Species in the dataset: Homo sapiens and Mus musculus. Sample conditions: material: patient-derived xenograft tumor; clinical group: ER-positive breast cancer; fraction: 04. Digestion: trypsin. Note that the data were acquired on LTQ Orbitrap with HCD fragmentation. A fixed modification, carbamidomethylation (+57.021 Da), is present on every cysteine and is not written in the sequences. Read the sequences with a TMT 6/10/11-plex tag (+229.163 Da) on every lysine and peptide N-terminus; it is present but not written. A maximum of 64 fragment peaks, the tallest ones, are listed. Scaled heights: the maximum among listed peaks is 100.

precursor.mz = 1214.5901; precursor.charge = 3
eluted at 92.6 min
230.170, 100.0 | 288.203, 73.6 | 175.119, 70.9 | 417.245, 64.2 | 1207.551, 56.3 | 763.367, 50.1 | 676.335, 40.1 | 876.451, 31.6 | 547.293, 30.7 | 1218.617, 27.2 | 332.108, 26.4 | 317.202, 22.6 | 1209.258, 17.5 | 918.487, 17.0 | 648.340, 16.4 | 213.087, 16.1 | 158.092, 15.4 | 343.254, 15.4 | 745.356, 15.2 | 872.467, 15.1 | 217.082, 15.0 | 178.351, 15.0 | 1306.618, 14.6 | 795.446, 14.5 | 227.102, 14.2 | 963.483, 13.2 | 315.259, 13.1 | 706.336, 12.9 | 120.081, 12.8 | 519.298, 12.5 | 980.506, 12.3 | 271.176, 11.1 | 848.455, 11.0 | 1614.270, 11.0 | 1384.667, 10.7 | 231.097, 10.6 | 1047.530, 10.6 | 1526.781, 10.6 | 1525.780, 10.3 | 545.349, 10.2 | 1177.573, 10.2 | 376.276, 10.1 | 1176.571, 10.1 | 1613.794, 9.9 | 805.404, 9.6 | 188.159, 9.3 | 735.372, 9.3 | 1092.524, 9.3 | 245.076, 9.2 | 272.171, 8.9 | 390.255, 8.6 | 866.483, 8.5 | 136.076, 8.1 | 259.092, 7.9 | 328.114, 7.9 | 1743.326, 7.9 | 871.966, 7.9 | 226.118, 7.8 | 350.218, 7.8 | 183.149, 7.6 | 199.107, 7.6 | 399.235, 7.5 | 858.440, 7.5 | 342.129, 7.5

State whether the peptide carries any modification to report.
None.

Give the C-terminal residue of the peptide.
Arginine, written R.

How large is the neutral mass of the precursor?
3640.748 Da, from (m/z − 1.00728) × 3.

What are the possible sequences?
STEESLSEDVFTESELSPIREELVSSDELR, probability 99%

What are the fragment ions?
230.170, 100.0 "cleaved tag" | 288.203, 73.6 "y2" | 175.119, 70.9 "y1" | 417.245, 64.2 "y3" | 1207.551, 56.3 "b9" | 763.367, 50.1 "b5" | 676.335, 40.1 "b4" | 876.451, 31.6 "b6" | 547.293, 30.7 "b3" | 1218.617, 27.2 "n/a" | 332.108, 26.4 "int(SED)" | 317.202, 22.6 "b1" | 1209.258, 17.5 "n/a" | 918.487, 17.0 "y8" | 648.340, 16.4 "a4" | 213.087, 16.1 "int(TE-H2O)" | 158.092, 15.4 "y1-NH3" | 343.254, 15.4 "n/a" | 745.356, 15.2 "b5-H2O" | 872.467, 15.1 "y15 2+ isotope" | 217.082, 15.0 "int(ES)" | 178.351, 15.0 "n/a" | 1306.618, 14.6 "b10" | 795.446, 14.5 "n/a" | 227.102, 14.2 "n/a" | 963.483, 13.2 "b7" | 315.259, 13.1 "n/a" | 706.336, 12.9 "y6" | 120.081, 12.8 "imm. F" | 519.298, 12.5 "a3" | 980.506, 12.3 "n/a" | 271.176, 11.1 "y2-NH3" | 848.455, 11.0 "a6" | 1614.270, 11.0 "n/a" | 1384.667, 10.7 "n/a" | 231.097, 10.6 "int(TE)" | 1047.530, 10.6 "y9" | 1526.781, 10.6 "y13-NH3 isotope" | 1525.780, 10.3 "y13-NH3" | 545.349, 10.2 "n/a" | 1177.573, 10.2 "y10 isotope" | 376.276, 10.1 "n/a" | 1176.571, 10.1 "y10" | 1613.794, 9.9 "n/a" | 805.404, 9.6 "y7" | 188.159, 9.3 "n/a" | 735.372, 9.3 "a5" | 1092.524, 9.3 "b8" | 245.076, 9.2 "int(ED)" | 272.171, 8.9 "n/a" | 390.255, 8.6 "a2" | 866.483, 8.5 "n/a" | 136.076, 8.1 "n/a" | 259.092, 7.9 "int(EE)" | 328.114, 7.9 "n/a" | 1743.326, 7.9 "n/a" | 871.966, 7.9 "y15 2+" | 226.118, 7.8 "n/a" | 350.218, 7.8 "n/a" | 183.149, 7.6 "n/a" | 199.107, 7.6 "n/a" | 399.235, 7.5 "y3-H2O" | 858.440, 7.5 "b6-H2O" | 342.129, 7.5 "n/a"

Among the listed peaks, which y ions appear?
y1, y2, y3, y6, y7, y8, y9, y10 and y15.